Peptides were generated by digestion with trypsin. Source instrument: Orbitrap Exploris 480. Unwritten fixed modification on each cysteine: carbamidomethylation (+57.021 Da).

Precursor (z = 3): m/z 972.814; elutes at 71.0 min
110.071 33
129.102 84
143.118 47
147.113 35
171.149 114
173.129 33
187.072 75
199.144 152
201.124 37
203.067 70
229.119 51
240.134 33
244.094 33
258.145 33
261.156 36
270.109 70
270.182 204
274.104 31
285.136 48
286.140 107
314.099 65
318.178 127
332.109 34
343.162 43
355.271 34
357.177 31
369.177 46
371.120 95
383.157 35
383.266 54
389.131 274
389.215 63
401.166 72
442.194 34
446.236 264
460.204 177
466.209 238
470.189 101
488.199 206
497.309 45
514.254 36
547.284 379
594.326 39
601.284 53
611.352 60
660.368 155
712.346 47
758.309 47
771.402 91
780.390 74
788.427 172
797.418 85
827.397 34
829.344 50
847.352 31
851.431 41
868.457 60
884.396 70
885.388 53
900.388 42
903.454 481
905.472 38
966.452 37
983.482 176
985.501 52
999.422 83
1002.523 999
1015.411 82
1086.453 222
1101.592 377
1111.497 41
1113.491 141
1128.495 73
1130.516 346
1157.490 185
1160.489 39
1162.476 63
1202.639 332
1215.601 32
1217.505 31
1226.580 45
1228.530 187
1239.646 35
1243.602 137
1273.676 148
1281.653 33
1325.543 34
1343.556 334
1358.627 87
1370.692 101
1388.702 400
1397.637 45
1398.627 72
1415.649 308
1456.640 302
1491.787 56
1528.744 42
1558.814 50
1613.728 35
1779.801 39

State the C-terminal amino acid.
Lysine, written K.

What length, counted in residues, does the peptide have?
29 residues.

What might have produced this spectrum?
VVALNNGEADM[Oxidation]IDGIDATVVDQITGAGNK (firm)

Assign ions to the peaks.
  147.113 y1
  261.156 y2
  318.178 y3
  389.215 y4
  446.236 y5
  547.284 y6
  660.368 y7
  788.427 y8
  903.454 y9
  1002.523 y10
  1101.592 y11
  1202.639 y12
  1273.676 y13
  1388.702 y14
  1558.814 y16
  199.144 b2
  270.182 b3
  383.266 b4
  497.309 b5
  611.352 b6
  797.418 b8
  868.457 b9
  983.482 b10
  1130.516 b11
  1243.602 b12
  1358.627 b13
  1415.649 b14
  1528.744 b15
  129.102 y1-H2O
  771.402 y8-NH3
  985.501 y10-NH3
  1370.692 y14-H2O
  594.326 b6-NH3
  780.390 b8-NH3
  851.431 b9-NH3
  966.452 b10-NH3
  1113.491 b11-NH3
  1226.580 b12-NH3
  1397.637 b14-H2O
  1398.627 b14-NH3
  171.149 a2
  355.271 a4
  1215.601 a12
  173.129 internal TV-CO
  187.072 internal GE
  201.124 internal TV
  229.119 internal ID
  244.094 internal DQ
  286.140 internal IDG
  343.162 internal VDQ
  357.177 internal DQI
  401.166 internal DGID